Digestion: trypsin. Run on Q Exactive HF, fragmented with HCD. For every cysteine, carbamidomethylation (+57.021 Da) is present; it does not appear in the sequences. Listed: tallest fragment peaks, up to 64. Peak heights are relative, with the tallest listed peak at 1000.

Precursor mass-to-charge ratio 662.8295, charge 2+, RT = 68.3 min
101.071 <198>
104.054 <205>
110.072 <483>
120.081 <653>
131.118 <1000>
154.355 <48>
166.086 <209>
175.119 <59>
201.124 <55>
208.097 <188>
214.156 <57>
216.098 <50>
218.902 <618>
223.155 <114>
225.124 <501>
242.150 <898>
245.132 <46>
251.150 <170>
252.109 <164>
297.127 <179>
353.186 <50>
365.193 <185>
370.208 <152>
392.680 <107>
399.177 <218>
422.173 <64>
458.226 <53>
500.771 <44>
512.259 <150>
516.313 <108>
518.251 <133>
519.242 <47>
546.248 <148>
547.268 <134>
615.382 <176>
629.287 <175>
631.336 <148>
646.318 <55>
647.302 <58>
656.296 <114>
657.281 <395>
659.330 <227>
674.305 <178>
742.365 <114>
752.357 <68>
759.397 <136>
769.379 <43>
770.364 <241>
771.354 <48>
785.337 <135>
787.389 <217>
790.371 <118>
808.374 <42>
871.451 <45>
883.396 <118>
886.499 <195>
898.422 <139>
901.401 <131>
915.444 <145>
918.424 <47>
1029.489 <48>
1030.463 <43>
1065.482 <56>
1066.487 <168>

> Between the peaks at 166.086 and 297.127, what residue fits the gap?
Difference 131.041, in line with methionine (M) (residue mass 131.040).

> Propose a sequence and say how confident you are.
1. LQQFFNHIMF [99%]

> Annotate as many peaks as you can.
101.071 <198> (imm. Q)
104.054 <205> (imm. M)
110.072 <483> (imm. H)
120.081 <653> (imm. F)
131.118 <1000> (?)
154.355 <48> (?)
166.086 <209> (y1)
175.119 <59> (?)
201.124 <55> (?)
208.097 <188> (?)
214.156 <57> (a2)
216.098 <50> (?)
218.902 <618> (?)
223.155 <114> (?)
225.124 <501> (b2-NH3)
242.150 <898> (b2)
245.132 <46> (?)
251.150 <170> (?)
252.109 <164> (?)
297.127 <179> (y2)
353.186 <50> (b3-NH3)
365.193 <185> (internal NHI)
370.208 <152> (b3)
392.680 <107> (?)
399.177 <218> (internal FNH)
422.173 <64> (?)
458.226 <53> (b7(2+))
500.771 <44> (?)
512.259 <150> (internal FNHI)
516.313 <108> (?)
518.251 <133> (?)
519.242 <47> (?)
546.248 <148> (internal FFNH)
547.268 <134> (y4)
615.382 <176> (?)
629.287 <175> (?)
631.336 <148> (?)
646.318 <55> (?)
647.302 <58> (?)
656.296 <114> (?)
657.281 <395> (?)
659.330 <227> (?)
674.305 <178> (?)
742.365 <114> (?)
752.357 <68> (?)
759.397 <136> (?)
769.379 <43> (?)
770.364 <241> (?)
771.354 <48> (?)
785.337 <135> (?)
787.389 <217> (?)
790.371 <118> (?)
808.374 <42> (y6)
871.451 <45> (?)
883.396 <118> (?)
886.499 <195> (?)
898.422 <139> (b7-NH3)
901.401 <131> (?)
915.444 <145> (b7)
918.424 <47> (?)
1029.489 <48> (?)
1030.463 <43> (?)
1065.482 <56> (?)
1066.487 <168> (y8-NH3)

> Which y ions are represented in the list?
y1, y2, y4 and y6.

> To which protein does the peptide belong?
Myosin heavy chain, muscle (Mhc, P05661), residues 484 to 493; the same sequence is also encoded elsewhere (other genes: 2).

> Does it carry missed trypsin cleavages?
Zero.

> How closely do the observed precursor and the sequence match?
With a calculated m/z of 662.8290, the error comes to +0.8 ppm.